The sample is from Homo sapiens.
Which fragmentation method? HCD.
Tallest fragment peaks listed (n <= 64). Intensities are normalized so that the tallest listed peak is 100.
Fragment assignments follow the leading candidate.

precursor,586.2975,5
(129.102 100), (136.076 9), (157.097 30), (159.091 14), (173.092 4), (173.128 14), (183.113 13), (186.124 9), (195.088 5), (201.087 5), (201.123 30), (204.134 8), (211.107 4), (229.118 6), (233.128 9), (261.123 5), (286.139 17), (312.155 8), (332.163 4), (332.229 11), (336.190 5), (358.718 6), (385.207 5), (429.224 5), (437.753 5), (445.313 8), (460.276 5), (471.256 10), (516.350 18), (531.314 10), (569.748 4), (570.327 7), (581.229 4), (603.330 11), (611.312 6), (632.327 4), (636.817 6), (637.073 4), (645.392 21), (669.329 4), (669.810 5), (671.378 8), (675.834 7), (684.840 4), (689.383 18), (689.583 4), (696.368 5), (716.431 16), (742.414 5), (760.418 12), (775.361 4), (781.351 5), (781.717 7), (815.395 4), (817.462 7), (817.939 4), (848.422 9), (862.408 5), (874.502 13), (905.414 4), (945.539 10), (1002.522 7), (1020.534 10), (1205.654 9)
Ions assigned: b2+ +GV 157.097 | b3+ +E 286.139 | b4+ +V 385.207 | a2+ 129.102 | int. PYA 332.163 | int. GGKW 429.224 | Imm-Y 136.076 | Imm-W 159.091
Best match: GVEVTVGHEQEEGGKWPYAGTAEAIKAL isolated at M+1 (toss-up)